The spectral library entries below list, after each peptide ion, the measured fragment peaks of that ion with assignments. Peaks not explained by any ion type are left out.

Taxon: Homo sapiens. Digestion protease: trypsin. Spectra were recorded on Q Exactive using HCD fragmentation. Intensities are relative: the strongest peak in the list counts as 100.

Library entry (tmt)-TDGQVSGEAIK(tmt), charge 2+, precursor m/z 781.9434
230.171	100 = cleaved tag
331.222	6 = b1
376.275	45 = y1
446.245	38 = b2
489.361	7 = y2
560.398	17 = y3
631.323	32 = b4
730.401	5 = b5
772.945	6 = p-H2O^2
773.433	20 = p-NH3^2
833.496	22 = y6
1003.488	15 = b8
1074.532	10 = b9
1117.643	25 = y9
1187.599	18 = b10
1232.668	6 = y10
Posterior probability: 0.99